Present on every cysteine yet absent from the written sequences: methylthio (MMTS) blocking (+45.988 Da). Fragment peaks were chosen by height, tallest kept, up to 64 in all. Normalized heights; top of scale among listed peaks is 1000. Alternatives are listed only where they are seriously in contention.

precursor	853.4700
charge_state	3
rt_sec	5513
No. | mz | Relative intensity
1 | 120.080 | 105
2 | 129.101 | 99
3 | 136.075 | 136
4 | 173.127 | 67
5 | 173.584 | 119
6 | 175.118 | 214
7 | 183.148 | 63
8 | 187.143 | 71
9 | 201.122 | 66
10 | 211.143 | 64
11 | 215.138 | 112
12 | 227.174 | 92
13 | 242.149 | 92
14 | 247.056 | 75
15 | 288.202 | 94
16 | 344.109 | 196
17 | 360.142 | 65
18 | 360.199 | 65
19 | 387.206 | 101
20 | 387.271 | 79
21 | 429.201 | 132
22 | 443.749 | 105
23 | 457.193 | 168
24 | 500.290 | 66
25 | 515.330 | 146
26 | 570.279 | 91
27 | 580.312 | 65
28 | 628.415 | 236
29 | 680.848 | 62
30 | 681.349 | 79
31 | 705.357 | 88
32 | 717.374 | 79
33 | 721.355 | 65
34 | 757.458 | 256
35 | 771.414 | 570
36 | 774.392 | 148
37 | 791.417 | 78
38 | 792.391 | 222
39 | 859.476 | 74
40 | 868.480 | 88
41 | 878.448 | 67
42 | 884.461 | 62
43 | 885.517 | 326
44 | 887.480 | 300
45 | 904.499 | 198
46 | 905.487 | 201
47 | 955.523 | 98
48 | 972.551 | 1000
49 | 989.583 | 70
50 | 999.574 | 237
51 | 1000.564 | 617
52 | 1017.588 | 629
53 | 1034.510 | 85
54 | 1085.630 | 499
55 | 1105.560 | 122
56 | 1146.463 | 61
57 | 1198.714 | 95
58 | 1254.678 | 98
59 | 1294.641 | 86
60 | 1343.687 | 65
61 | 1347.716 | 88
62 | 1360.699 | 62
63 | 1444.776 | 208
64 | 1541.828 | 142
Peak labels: 175.118 y1 +R | 288.202 y2 +L | 387.271 y3 +V | 515.330 y4 +Q | 628.415 y5 +L | 757.458 y6 +E | 885.517 y7 +Q | 972.551 y8 +S | 1085.630 y9 +I | 1198.714 y10 +I | 1347.716 y11 +C | 1444.776 y12 +P | 1541.828 y13 +P | 771.414 y13^2 | 791.417 b7 | 904.499 b8 +L | 1017.588 b9 +L | 1360.699 b12 +PPC | 680.848 b12^2 | 868.480 y7-NH3 | 955.523 y8-NH3 | 580.312 b5-NH3 | 717.374 b6-NH3 | 774.392 b7-NH3 | 387.206 b7-H2O^2 | 887.480 b8-NH3 | 443.749 b8-H2O^2 | 999.574 b9-H2O | 1000.564 b9-NH3 | 500.290 b9-H2O^2 | 173.127 internal IS-CO | 183.148 internal LP-CO | 201.122 internal IS | 211.143 internal LP | 227.174 internal LL | 242.149 internal QL | 247.056 internal PC | 344.109 internal PPC | 360.142 internal PCI | 457.193 internal LPPC | 570.279 internal PPCII | 681.349 b12^2 isotope
Rank 1: QQLNIHGLLPPCIISQELQVLR
Confidence in the match: high, 99%
Intensity explained: 78% | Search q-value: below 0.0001 | From protein: NADP-dependent malic enzyme (Me1, P06801) | Precursor neutral mass: 2557.388 Da

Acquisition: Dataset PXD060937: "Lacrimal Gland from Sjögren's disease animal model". The sample under study is from Mus musculus. Sample details: material: lacrimal gland; strain: BALB/c; health: healthy control; time: 38 weeks of age; extract: urea lysate, S-Trap tryptic digest. Proteolytic enzyme: trypsin. How were the spectra acquired? On Orbitrap Fusion ETD, using HCD.